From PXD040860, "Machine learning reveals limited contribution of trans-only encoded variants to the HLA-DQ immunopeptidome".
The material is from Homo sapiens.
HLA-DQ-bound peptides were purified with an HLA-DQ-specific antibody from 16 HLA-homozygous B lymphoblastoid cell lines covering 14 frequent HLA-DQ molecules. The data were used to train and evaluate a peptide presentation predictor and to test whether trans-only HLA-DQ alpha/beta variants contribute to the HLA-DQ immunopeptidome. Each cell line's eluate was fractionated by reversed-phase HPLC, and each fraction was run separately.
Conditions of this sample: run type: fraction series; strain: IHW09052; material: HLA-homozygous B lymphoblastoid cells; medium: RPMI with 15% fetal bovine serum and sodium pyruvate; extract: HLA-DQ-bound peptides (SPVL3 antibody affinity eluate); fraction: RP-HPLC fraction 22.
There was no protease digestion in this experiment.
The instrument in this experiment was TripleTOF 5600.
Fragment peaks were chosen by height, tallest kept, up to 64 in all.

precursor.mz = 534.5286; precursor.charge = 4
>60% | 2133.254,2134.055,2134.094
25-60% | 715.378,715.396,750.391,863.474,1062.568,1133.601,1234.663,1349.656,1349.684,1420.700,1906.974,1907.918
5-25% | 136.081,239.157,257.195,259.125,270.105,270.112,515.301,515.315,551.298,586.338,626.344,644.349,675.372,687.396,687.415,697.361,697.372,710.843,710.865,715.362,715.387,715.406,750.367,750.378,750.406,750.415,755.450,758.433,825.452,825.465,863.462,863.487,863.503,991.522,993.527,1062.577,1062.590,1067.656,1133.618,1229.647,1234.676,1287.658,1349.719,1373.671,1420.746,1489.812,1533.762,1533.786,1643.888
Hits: {"LRSWTAADTAAQISKRKCE": "very strong, 99%"}
Precursor mass error: -4.7 ppm
Cleavages seen: 9 of 18
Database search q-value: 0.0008
Organism: Homo sapiens
Measured neutral mass: 2134.085 Da
Residues the ladder does not order: L1-T5, S14-E19
Assigned peaks:
626.34 b5-H2O
644.35 b5
687.40 a6
697.37 b6-H2O
710.87 y13^2
715.39 b6
750.39 y6
863.47 y7
991.52 y8
1062.57 y9
1133.62 y10
1234.66 y11
1349.68 y12
1420.70 y13